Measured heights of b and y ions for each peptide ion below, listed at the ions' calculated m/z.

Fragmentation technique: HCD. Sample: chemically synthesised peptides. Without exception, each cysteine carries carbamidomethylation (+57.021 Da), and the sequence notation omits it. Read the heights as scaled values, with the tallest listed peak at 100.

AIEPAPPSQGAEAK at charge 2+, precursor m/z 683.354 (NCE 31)
147.113 = 5 "y1"; 185.128 = 24 "b2"; 218.150 = 6 "y2"; 314.171 = 8 "b3"; 394.201 = 2 "y8^2";
411.224 = 2 "b4"; 442.727 = 100 "y9^2"; 475.251 = 2 "y5"; 478.246 = 3 "y10^2"; 482.261 = 3 "b5";
526.772 = 17 "y11^2"; 591.293 = 4 "y12^2"; 603.310 = 2 "y6"; 690.342 = 2 "y7"; 787.394 = 13 "y8";
884.447 = 47 "y9"; 955.484 = 5 "y10"; 1052.537 = 27 "y11"; 1181.580 = 3 "y12"

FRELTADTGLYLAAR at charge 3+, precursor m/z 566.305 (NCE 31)
175.119 = 9 "y1"; 215.642 = 1 "y4^2"; 246.156 = 8 "y2"; 297.174 = 6 "y5^2"; 304.177 = 2 "b2";
317.193 = 38 "y3"; 324.179 = 1 "b5^2"; 353.716 = 1 "y6^2"; 417.211 = 2 "b7^2"; 430.277 = 58 "y4";
433.219 = 1 "b3"; 467.735 = 4 "b8^2"; 496.246 = 4 "b9^2"; 546.303 = 6 "b4"; 552.788 = 2 "b10^2";
576.306 = 1 "y11^2"; 593.341 = 100 "y5"; 647.351 = 9 "b5"; 706.425 = 16 "y6"; 718.388 = 10 "b6";
763.446 = 26 "y7"; 833.415 = 22 "b7"; 864.494 = 6 "y8"; 934.463 = 4 "b8"; 979.521 = 3 "y9";
991.484 = 43 "b9"; 1104.568 = 18 "b10"; 1267.632 = 3 "b11"

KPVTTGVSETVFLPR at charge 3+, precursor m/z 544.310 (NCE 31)
175.119 = 5 "y1"; 266.666 = 3 "y4^2"; 272.172 = 17 "y2"; 316.200 = 2 "y5^2"; 325.223 = 4 "b3";
385.256 = 19 "y3"; 385.724 = 2 "b8^2"; 426.271 = 2 "b4"; 450.245 = 1 "b9^2"; 500.769 = 5 "b10^2";
532.324 = 100 "y4"; 584.340 = 14 "b6"; 631.393 = 24 "y5"; 683.409 = 22 "b7"; 703.388 = 1 "y13^2";
732.440 = 19 "y6"; 770.441 = 8 "b8"; 861.483 = 4 "y7"; 899.483 = 10 "b9"; 948.515 = 4 "y8";
1000.531 = 10 "b10"; 1099.599 = 2 "b11"

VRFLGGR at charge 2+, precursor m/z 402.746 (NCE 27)
175.119 = 1 "y1"; 256.177 = 3 "b2"; 289.162 = 1 "y3"; 402.246 = 2 "y4"; 403.245 = 100 "b3";
516.329 = 1 "b4"; 549.314 = 6 "y5"; 630.372 = 2 "b6"

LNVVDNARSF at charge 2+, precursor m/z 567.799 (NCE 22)
166.086 = 14 "y1"; 228.134 = 87 "b2"; 253.118 = 10 "y2"; 327.203 = 55 "b3"; 409.219 = 7 "y3";
426.271 = 14 "b4"; 441.743 = 2 "b8^2"; 454.235 = 9 "y8^2"; 480.257 = 8 "y4"; 485.259 = 17 "b9^2";
511.257 = 5 "y9^2"; 541.298 = 4 "b5"; 594.299 = 16 "y5"; 655.341 = 1 "b6"; 709.326 = 86 "y6";
726.378 = 2 "b7"; 808.395 = 100 "y7"; 882.479 = 6 "b8"; 907.463 = 62 "y8"; 969.511 = 4 "b9";
1021.506 = 12 "y9"

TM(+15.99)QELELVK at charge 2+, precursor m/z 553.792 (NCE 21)
147.113 = 22 "y1"; 246.181 = 10 "y2"; 249.090 = 60 "b2"; 359.265 = 10 "y3"; 377.149 = 9 "b3";
429.750 = 2 "y7^2"; 488.308 = 10 "y4"; 503.268 = 23 "y8^2"; 506.192 = 9 "b4"; 601.392 = 14 "y5";
619.276 = 5 "b5"; 730.435 = 19 "y6"; 748.318 = 6 "b6"; 858.493 = 100 "y7"; 861.402 = 8 "b7";
960.471 = 15 "b8"; 1005.529 = 3 "y8"

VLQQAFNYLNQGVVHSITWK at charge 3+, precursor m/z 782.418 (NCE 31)
147.113 = 47 "y1"; 213.160 = 94 "b2"; 333.192 = 49 "y2"; 341.218 = 56 "b3"; 386.211 = 11 "y6^2";
434.240 = 75 "y3"; 435.745 = 13 "y7^2"; 469.277 = 16 "b4"; 513.790 = 10 "y9^2"; 540.314 = 25 "b5";
547.324 = 21 "y4"; 634.356 = 69 "y5"; 634.841 = 45 "y11^2"; 687.382 = 6 "b6"; 691.383 = 47 "y12^2";
771.415 = 94 "y6"; 772.915 = 47 "y13^2"; 801.425 = 6 "b7"; 829.936 = 38 "y14^2"; 870.483 = 93 "y7";
903.470 = 58 "y15^2"; 938.989 = 57 "y16^2"; 969.552 = 22 "y8"; 1003.018 = 34 "y17^2"; 1026.573 = 100 "y9";
1067.047 = 15 "y18^2"; 1123.589 = 5 "y19^2"; 1154.632 = 28 "y10"; 1268.675 = 91 "y11"; 1381.759 = 44 "y12";
1544.822 = 14 "y13"; 1658.865 = 13 "y14"; 1805.933 = 5 "y15"

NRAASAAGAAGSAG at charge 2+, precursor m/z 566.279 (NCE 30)
147.076 = 39 "y2"; 234.108 = 14 "y3"; 291.130 = 15 "y4"; 350.180 = 25 "b8^2"; 362.167 = 9 "y5";
385.699 = 100 "b9^2"; 421.217 = 61 "b10^2"; 449.728 = 28 "b11^2"; 493.244 = 20 "b12^2"; 500.258 = 18 "b5";
571.295 = 23 "b6"; 642.332 = 37 "b7"; 699.353 = 25 "b8"; 770.390 = 85 "b9"; 841.427 = 64 "b10";
898.449 = 43 "b11"; 985.481 = 29 "b12"

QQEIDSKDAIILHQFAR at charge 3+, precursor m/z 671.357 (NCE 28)
175.119 = 10 "y1"; 246.156 = 3 "y2"; 257.124 = 18 "b2"; 329.675 = 34 "y5^2"; 386.167 = 7 "b3";
386.217 = 23 "y6^2"; 393.224 = 14 "y3"; 442.759 = 17 "y7^2"; 499.301 = 3 "y8^2"; 521.283 = 40 "y4";
534.819 = 17 "y9^2"; 564.780 = 3 "b10^2"; 592.333 = 10 "y10^2"; 621.322 = 3 "b11^2"; 656.380 = 3 "y11^2";
658.342 = 100 "y5"; 699.896 = 37 "y12^2"; 757.410 = 56 "y13^2"; 771.426 = 65 "y6"; 813.952 = 30 "y14^2";
829.405 = 3 "b7"; 878.473 = 53 "y15^2"; 884.510 = 46 "y7"; 942.502 = 4 "y16^2"; 997.594 = 8 "y8";
1068.631 = 4 "y9"; 1128.553 = 3 "b10"; 1183.658 = 7 "y10"